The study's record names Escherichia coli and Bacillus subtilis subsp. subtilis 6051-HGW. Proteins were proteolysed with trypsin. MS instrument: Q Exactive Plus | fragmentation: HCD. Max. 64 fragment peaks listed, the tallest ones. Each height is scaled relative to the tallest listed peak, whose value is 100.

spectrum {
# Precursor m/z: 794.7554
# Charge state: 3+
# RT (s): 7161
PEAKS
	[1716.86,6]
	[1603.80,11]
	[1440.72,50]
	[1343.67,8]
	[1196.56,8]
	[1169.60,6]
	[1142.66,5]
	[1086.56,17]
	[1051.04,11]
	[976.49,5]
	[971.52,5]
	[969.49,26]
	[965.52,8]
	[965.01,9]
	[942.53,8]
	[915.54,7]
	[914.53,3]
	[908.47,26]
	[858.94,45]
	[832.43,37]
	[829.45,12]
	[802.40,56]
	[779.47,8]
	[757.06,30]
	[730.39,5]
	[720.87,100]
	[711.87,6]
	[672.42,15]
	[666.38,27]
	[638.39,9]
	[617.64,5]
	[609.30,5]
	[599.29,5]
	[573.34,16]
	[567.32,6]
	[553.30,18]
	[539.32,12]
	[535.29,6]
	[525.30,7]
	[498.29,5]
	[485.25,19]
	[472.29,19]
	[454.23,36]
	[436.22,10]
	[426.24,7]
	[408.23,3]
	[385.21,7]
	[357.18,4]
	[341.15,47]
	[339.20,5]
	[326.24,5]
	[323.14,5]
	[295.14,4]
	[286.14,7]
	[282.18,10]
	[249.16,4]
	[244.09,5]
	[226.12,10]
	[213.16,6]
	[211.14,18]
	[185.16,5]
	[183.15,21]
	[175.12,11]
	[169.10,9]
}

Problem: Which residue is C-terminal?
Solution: It is arginine (R).

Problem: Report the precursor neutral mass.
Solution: That works out to 2381.244 Da: (m/z − 1.00728) × 3.

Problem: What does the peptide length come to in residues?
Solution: 22 residues long.

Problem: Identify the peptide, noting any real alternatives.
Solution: LPAGDLVLYPSSSLHC(+57.02)VTPVTR (99%)

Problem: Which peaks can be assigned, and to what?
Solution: 720.87 -> y13^2, 802.40 -> y14^2, 1440.72 -> y13, 341.15 -> int(PAGD), 858.94 -> y15^2, 832.43 -> y7, 454.23 -> b5, 757.06 -> y21^3, 666.38 -> b7, 908.47 -> y16^2, 969.49 -> y8, 183.15 -> a2, 485.25 -> y8^2, 472.29 -> y4, 553.30 -> int(PAGDLV), 211.14 -> b2, 1086.56 -> y20^2, 573.34 -> y5, 539.32 -> a6, 1051.04 -> y19^2, 175.12 -> y1, 1603.80 -> y14, 226.12 -> int(PAG), 282.18 -> b3, 436.22 -> b5-H2O, 169.10 -> int(PA), 638.39 -> a7, 965.01 -> y17^2, 942.53 -> b9, 1343.67 -> y12, 779.47 -> b8, 426.24 -> a5, 286.14 -> int(GDL), 1716.86 -> y15, 1169.60 -> y10, 567.32 -> b6, 711.87 -> y13-H2O^2, 213.16 -> int(LV), 185.16 -> int(LV-CO), 339.20 -> b4, 326.24 -> int(LVL), 244.09 -> int(AGD), 609.30 -> int(PSSSLH), 357.18 -> int(AGDL), 914.53 -> a9